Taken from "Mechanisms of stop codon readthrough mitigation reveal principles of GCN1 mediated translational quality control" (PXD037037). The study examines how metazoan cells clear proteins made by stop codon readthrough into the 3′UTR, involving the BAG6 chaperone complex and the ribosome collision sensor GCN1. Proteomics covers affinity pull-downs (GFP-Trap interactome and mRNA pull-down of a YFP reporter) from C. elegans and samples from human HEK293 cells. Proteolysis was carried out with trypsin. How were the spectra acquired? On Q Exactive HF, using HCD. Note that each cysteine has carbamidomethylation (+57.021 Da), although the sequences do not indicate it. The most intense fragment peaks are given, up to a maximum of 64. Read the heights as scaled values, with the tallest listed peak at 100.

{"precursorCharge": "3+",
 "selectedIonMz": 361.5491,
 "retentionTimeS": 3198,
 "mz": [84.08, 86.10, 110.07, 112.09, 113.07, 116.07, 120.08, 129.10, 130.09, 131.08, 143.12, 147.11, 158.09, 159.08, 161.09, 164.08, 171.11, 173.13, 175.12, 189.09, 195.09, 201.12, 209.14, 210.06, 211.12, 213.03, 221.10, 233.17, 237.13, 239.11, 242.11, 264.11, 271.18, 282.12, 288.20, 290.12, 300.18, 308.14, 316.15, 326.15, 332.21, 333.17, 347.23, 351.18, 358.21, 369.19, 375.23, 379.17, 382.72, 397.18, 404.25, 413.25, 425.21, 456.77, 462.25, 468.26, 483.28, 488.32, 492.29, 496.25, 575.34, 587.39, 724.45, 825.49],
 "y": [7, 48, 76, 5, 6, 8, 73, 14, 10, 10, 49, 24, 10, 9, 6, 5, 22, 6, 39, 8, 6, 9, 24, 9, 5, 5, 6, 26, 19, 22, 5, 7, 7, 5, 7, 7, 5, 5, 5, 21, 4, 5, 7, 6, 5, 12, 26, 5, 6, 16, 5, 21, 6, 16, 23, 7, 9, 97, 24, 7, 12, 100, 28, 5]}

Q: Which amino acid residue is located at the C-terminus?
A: Arginine, R.

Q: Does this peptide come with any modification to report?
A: No reportable modification.

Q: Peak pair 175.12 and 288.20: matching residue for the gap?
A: A gap of 113.08 fits leucine or isoleucine (L/I), residue mass 113.08.

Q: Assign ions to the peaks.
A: y1 175.12, y2 288.20, y3 375.23, y4 488.32, y5 587.39, y6 724.45, y7 825.49, y7(2+) 413.25, y8(2+) 456.77, y9(2+) 492.29, b2 171.11, b5 496.25, y1-NH3 158.09, y2-NH3 271.18, y3-NH3 358.21, y7-H2O(2+) 404.25, y9-H2O(2+) 483.28, a2 143.12, a5 468.26, int. AS-CO 131.08, int. AS 159.08, int. ST-CO 161.09, int. LS-CO 173.13, int. ST 189.09, int. LS 201.12, int. HV-CO 209.14, int. TH-CO 211.12, int. TH-H2O 221.10, int. HV 237.13, int. TH 239.11, int. STH-H2O 308.14, int. STH 326.15, int. STHV 425.21, imm(L/I) 86.10, imm(H) 110.07, imm(R-NH3) 112.09

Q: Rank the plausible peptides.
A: VASTHVLSLR (prob. 0.99)

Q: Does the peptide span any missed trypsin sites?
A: Zero.

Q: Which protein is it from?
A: Vitellogenin-6 (vit-6, P18948, Caenorhabditis elegans), residues 912 to 921.

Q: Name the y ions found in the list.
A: y1, y2, y3, y4, y5, y6, y7, y8 and y9.

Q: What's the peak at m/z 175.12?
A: Ion y1 is the peak at m/z 175.12: the last residue (R), charge 1+.